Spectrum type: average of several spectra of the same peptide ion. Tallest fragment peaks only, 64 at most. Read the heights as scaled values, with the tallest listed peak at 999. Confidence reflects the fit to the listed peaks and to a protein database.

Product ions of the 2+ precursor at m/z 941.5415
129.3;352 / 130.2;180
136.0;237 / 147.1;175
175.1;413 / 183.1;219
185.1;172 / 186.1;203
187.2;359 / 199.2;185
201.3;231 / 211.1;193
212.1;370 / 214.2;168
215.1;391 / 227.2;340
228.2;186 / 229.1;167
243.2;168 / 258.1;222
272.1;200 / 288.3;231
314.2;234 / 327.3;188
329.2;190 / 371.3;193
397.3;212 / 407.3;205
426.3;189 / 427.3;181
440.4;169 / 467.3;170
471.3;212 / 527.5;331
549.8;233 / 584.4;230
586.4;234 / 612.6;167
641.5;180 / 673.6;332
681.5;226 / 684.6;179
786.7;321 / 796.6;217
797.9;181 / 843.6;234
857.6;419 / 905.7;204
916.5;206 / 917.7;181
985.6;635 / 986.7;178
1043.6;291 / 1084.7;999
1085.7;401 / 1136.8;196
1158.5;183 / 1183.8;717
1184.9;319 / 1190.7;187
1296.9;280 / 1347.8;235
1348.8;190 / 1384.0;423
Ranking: {"DVVGQSLVVQALSNAILR": "99%"}
Formula: C82H144N24O26
Monoisotopic mass: 1881.0684 Da
Order not shown by the fragments: D1-V2, S6-L7, S13-I16
Assignments: y1 at 175.1, a2 at 187.2, b2 at 215.1, y2 at 288.3, b3 at 314.2, b4 at 371.3, a5 at 471.3, b6 or y5 at 586.4, y6 at 673.6, b7-H2O at 681.5, y7 at 786.7, y8 at 857.6, y9 at 985.6, y9 13C at 986.7, y10 at 1084.7, y10 13C at 1085.7, y11 at 1183.8, y11 13C at 1184.9, y12 or b13 at 1296.9, y13 at 1384.0

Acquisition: Source organism: Zea mays. Fragmentation method: HCD. Low-resolution MS/MS; allow 0.5 m/z on fragment masses.